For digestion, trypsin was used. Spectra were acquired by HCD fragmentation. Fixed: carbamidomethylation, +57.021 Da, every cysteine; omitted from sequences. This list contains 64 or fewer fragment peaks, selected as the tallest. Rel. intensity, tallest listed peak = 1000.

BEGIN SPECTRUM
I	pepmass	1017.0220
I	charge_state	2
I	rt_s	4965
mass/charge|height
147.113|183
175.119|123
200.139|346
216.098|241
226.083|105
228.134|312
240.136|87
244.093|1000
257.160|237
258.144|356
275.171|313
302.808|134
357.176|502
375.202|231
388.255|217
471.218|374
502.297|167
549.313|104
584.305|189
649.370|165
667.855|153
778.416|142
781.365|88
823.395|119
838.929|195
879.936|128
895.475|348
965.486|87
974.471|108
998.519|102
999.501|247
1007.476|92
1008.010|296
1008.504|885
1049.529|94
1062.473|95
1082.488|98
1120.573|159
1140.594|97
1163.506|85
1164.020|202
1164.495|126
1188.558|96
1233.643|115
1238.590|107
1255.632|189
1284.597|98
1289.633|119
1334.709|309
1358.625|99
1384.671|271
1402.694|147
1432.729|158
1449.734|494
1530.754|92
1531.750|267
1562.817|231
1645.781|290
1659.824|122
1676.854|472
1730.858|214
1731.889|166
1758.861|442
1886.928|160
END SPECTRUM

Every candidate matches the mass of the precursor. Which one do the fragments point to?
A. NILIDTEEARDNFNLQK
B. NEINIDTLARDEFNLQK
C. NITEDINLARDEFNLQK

Answer B: NEINIDTLARDEFNLQK.

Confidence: 99%
Labelled peaks: 147.11 is y1, 200.14 is internal IN-CO, 216.10 is a2, 226.08 is b2-H2O, 228.13 is internal IN, 244.09 is b2, 257.16 is y2-H2O, 258.14 is y2-NH3, 275.17 is y2, 357.18 is b3, 375.20 is internal FNL, 388.26 is y3, 471.22 is b4, 502.30 is y4, 584.31 is b5, 649.37 is y5, 667.86 is y11^2, 778.42 is y6, 823.40 is b14^2, 838.93 is y14^2, 879.94 is b15^2, 895.48 is y15^2, 1008.01 is p-H2O^2, 1008.50 is p-NH3^2, 1049.53 is y8, 1120.57 is y9, 1140.59 is b10, 1233.64 is y10, 1238.59 is b11-NH3, 1255.63 is b11, 1334.71 is y11, 1384.67 is b12, 1449.73 is y12, 1531.75 is b13, 1562.82 is y13, 1645.78 is b14, 1659.82 is y14-NH3, 1676.85 is y14, 1758.86 is b15, 1886.93 is b16